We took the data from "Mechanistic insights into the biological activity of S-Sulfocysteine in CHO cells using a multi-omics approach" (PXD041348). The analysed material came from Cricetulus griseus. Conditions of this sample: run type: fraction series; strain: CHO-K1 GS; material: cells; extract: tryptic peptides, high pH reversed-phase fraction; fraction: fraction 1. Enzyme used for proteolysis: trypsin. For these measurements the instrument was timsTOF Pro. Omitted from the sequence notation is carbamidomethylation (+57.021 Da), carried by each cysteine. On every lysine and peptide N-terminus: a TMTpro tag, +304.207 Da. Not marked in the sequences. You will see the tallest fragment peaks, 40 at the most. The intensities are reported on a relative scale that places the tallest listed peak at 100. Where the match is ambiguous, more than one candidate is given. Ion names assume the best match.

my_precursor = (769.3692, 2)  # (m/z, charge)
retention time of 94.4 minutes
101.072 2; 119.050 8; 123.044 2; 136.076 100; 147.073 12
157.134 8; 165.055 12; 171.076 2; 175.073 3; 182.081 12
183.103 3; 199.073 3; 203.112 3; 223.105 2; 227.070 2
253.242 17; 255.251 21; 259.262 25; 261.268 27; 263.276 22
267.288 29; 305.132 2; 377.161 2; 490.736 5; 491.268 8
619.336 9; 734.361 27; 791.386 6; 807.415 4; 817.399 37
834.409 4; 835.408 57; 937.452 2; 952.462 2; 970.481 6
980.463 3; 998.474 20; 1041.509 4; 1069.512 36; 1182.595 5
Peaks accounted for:
ion	m/z
immonium Q	101.07
immonium Y	136.08
int(SS)	175.07
y1	182.08
b3	619.34
b4	734.36
a5	807.42
b5-H2O	817.40
b5	835.41
a6	970.48
b6-H2O	980.46
b6	998.47
a7	1041.51
b7	1069.51
b8	1182.60
Rank 1: GEQDTYAISSY
Estimated confidence: 0.99
Molecular formula: C61[13C]7H101N13[15N]2O25
Precursor error: -2.0 ppm
Bonds covered: 7 of 10
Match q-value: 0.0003
Neutral mass: 1536.724 Da
Specificity: one end was not made by the enzyme